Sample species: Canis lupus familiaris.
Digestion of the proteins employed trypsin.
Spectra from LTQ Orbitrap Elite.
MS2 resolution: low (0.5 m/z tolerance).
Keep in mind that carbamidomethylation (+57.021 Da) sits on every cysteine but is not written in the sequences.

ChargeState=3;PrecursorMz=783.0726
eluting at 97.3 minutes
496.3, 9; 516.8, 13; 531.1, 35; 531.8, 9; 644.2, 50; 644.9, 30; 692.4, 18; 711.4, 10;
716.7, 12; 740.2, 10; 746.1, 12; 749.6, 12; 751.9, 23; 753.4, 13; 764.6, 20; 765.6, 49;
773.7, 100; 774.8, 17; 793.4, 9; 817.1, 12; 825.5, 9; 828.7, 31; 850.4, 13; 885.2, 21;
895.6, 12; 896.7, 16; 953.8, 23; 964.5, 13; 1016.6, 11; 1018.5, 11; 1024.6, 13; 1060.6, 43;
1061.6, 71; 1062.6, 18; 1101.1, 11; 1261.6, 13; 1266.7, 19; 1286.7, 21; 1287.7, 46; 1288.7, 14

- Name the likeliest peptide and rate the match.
  * PSQEHLTGPLPEPFTNGEIRK: 99%

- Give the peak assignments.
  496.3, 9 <n/a>; 516.8, 13 <n/a>; 531.1, 35 <b10 2+>; 531.8, 9 <n/a>; 644.2, 50 <b12 2+ or y11 2+>; 644.9, 30 <n/a>; 692.4, 18 <b6 or b13 2+>; 711.4, 10 <n/a>;
716.7, 12 <n/a>; 740.2, 10 <n/a>; 746.1, 12 <n/a>; 749.6, 12 <y13 2+>; 751.9, 23 <n/a>; 753.4, 13 <n/a>; 764.6, 20 <n/a>; 765.6, 49 <n/a>;
773.7, 100 <n/a>; 774.8, 17 <n/a>; 793.4, 9 <b7>; 817.1, 12 <n/a>; 825.5, 9 <n/a>; 828.7, 31 <y15 2+>; 850.4, 13 <b8>; 885.2, 21 <y16 2+>;
895.6, 12 <n/a>; 896.7, 16 <n/a>; 953.8, 23 <y17 2+>; 964.5, 13 <y8>; 1016.6, 11 <n/a>; 1018.5, 11 <y18 2+>; 1024.6, 13 <n/a>; 1060.6, 43 <b10>;
1061.6, 71 <y9>; 1062.6, 18 <y9 isotope>; 1101.1, 11 <b20 2+>; 1261.6, 13 <n/a>; 1266.7, 19 <n/a>; 1286.7, 21 <b12>; 1287.7, 46 <y11>; 1288.7, 14 <y11 isotope>

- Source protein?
  Na(+)/H(+) exchange regulatory cofactor NHE-RF (NHERF1, A0A8P0SA85), residues 253 to 273; number of other genes with the same peptide: 1.